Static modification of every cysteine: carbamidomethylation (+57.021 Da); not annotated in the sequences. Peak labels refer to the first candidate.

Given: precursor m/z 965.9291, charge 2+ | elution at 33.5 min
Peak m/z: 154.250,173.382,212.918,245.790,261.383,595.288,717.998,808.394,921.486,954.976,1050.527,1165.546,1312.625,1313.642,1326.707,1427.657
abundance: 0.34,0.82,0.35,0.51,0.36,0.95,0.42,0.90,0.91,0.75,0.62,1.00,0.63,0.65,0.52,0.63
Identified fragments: y_10 at 1165.55 | y_5 at 595.29 | y_8 at 921.49 | y_7 at 808.39 | y_11 at 1312.63 | y_12 at 1427.66 | y_9 at 1050.53
Proposed sequence: GLGEM[+15.9949]DFDELNVTTM[+15.9949]AR
Match confidence: 90%
Lower-ranked matches: none in contention
Modified residues: oxidation on M5 and oxidation on M15
Precursor mass error: -0.6 ppm
Explained intensity: 54%
Source protein: DNA topoisomerase (ATP-hydrolyzing) (gyrBR, A0A0D8FW09)
Protein's organism: Ferrimicrobium acidiphilum
Observed mass: 1929.844 Da

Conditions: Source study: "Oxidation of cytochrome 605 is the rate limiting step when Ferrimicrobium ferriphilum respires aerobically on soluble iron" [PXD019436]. The specimen is from Ferrimicrobium acidiphilum DSM 19497. The sample: strain: DSM 19497; material: cells. The peptides come from proteins digested with trypsin. Fragmentation was carried out by HCD, with Orbitrap Fusion as the instrument.